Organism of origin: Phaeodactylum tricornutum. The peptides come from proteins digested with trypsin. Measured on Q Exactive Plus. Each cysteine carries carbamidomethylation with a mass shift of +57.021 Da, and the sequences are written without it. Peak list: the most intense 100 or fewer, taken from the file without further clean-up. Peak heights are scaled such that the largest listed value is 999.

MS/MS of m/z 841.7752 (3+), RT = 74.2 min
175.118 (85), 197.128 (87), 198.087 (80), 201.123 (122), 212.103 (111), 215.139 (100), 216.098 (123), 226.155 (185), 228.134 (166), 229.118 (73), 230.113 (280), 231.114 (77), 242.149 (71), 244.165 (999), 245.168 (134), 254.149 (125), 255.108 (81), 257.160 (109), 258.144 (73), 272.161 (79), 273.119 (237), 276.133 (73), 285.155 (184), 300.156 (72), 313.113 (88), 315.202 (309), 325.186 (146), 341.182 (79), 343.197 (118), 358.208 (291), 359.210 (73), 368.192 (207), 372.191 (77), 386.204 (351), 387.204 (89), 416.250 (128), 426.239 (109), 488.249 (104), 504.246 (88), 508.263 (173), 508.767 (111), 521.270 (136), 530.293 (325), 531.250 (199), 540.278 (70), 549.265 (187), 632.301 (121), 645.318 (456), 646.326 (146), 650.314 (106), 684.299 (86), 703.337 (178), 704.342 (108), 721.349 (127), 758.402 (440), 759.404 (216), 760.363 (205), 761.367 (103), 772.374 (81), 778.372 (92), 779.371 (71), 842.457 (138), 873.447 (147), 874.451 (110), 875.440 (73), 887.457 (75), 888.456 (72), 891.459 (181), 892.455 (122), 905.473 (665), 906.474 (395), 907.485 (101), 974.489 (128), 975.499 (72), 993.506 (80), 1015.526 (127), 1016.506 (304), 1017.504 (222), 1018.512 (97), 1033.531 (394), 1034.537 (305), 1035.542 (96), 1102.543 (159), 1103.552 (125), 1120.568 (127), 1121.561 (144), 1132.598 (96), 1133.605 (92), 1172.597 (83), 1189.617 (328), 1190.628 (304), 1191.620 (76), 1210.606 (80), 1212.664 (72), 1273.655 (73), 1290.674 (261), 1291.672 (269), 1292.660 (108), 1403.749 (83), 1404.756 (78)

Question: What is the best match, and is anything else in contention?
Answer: TGGGLYTAGLTQLTGVQFLDNTAPK, probability 99%

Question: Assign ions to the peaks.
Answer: 197.128 (int LT-H2O); 198.087 (b3-H2O); 201.123 (int LD-CO); 212.103 (int TQ-H2O); 215.139 (int LT); 216.098 (b3); 226.155 (y2-H2O); 228.134 (int VQ); 229.118 (int LD); 230.113 (int TQ); 231.114 (int TQ 13C); 242.149 (int QL); 244.165 (y2); 245.168 (y2 13C); 254.149 (int GLT-H2O); 255.108 (b4-H2O); 258.144 (int TGV); 272.161 (int GLT); 273.119 (b4); 276.133 (int QF); 285.155 (int GVQ); 315.202 (y3); 325.186 (int LTQ-H2O); 343.197 (int LTQ); 358.208 (a5); 359.210 (a5 13C); 368.192 (b5-H2O); 386.204 (b5); 387.204 (b5 13C); 416.250 (y4); 504.246 (int QFLD); 508.263 (y9-H2O++); 508.767 (y9-H2O++ 13C); 521.270 (a6); 530.293 (y5); 531.250 (b6-H2O); 549.265 (b6); 632.301 (b7-H2O); 645.318 (y6); 646.326 (y6 13C); 650.314 (b7); 703.337 (b8-H2O); 704.342 (b8-H2O 13C); 721.349 (b8); 758.402 (y7); 759.404 (y7 13C); 760.363 (b9-H2O); 761.367 (b9-H2O 13C); 778.372 (b9); 779.371 (b9 13C); 873.447 (b10-H2O); 874.451 (b10-H2O 13C); 887.457 (y8-H2O); 888.456 (y8-H2O 13C); 891.459 (b10); 892.455 (b10 13C); 905.473 (y8); 906.474 (y8 13C); 907.485 (y8 13C2); 974.489 (b11-H2O); 975.499 (b11-H2O 13C); 1015.526 (y9-H2O); 1016.506 (y9-NH3); 1017.504 (y9-NH3 13C); 1018.512 (y9-NH3 13C2); 1033.531 (y9); 1034.537 (y9 13C); 1035.542 (y9 13C2); 1102.543 (b12-H2O); 1103.552 (b12-H2O 13C); 1120.568 (b12); 1121.561 (b12 13C); 1132.598 (y10); 1133.605 (y10 13C); 1172.597 (y11-NH3); 1189.617 (y11); 1190.628 (y11 13C); 1290.674 (y12); 1291.672 (y12 13C); 1403.749 (y13); 1404.756 (y13 13C)

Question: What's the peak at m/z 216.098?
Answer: m/z 216.098 is b3: the first 3 residues (TGG), charge 1+.